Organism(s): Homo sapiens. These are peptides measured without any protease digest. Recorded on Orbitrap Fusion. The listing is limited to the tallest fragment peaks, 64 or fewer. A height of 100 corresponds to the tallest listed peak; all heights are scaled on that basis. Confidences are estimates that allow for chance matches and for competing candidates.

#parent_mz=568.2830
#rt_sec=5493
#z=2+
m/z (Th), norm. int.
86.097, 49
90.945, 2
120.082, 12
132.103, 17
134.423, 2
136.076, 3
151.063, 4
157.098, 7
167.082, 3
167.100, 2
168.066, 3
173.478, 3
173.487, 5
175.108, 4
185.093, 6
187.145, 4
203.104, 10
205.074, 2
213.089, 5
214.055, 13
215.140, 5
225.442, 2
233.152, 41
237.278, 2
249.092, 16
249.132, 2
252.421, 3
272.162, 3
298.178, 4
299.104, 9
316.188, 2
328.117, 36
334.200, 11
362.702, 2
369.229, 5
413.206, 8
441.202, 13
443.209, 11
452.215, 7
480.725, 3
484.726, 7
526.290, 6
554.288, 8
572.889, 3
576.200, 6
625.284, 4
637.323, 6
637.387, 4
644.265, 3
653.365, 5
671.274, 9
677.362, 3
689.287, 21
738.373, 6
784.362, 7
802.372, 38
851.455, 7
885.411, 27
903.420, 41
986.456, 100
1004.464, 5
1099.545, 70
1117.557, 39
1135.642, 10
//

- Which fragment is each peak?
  [(86.097, "imm. L/I"), (132.103, "y1"), (175.108, "TT-CO internal"), (185.093, "b2-CH4SO"), (203.104, "TT internal"), (213.089, "PD internal"), (215.140, "y2-H2O"), (233.152, "y2"), (249.092, "b2"), (316.188, "y3-H2O"), (328.117, "PDD internal"), (334.200, "y3"), (441.202, "PDDL internal"), (554.288, "PDDLL internal"), (576.200, "b5"), (625.284, "b6-CH4SO"), (671.274, "b6-H2O"), (689.287, "b6"), (738.373, "b7-CH4SO"), (784.362, "b7-H2O"), (802.372, "b7"), (885.411, "b8-H2O"), (903.420, "b8"), (986.456, "b9-H2O"), (1004.464, "b9")]

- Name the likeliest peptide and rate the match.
  TM[+15.9949]PDDLLTTL
Confidence: 99%

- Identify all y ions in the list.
  y1, y2 and y3.

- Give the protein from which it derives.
  Cyclic AMP-dependent transcription factor ATF-4 (ATF4, P18848), residues 107 to 116.